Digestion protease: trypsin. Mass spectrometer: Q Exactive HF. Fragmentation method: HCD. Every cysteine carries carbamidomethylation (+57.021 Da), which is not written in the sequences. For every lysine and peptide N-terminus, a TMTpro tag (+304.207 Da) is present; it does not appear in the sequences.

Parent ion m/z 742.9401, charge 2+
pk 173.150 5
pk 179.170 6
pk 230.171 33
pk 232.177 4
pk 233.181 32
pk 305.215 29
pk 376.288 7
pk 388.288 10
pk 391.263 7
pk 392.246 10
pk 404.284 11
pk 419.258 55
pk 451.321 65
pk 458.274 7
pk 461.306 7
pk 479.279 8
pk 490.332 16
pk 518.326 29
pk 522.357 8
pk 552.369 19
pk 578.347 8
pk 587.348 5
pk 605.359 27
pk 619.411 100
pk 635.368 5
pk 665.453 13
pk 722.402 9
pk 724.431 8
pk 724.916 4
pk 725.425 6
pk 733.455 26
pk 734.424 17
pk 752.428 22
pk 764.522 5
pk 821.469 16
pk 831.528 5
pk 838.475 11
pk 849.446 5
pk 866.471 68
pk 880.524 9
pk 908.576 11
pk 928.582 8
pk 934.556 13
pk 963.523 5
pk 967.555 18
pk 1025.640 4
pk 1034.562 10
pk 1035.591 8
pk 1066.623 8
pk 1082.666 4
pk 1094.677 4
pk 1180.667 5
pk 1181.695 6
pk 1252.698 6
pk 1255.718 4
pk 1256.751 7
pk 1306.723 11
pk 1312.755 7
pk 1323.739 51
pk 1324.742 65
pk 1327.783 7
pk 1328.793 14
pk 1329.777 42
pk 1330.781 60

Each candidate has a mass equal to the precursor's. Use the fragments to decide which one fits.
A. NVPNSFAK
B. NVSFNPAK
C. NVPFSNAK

NVSFNPAK (B). How many b and y ions match? 8 for A, 14 for B and 8 for C.

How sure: 99%
Peak assignments: 305.215: whole tag | 391.263: a1 | 419.258: b1 | 451.321: y1 | 490.332: a2 | 518.326: b2 | 522.357: y2 | 587.348: b3-H2O | 605.359: b3 | 619.411: y3 | 724.431: a4 | 733.455: y4 | 734.424: parent-NH3(2+) | 752.428: b4 | 838.475: a5 | 849.446: b5-NH3 | 866.471: b5 | 880.524: y5 | 963.523: b6 | 967.555: y6 | 1034.562: b7 | 1066.623: y7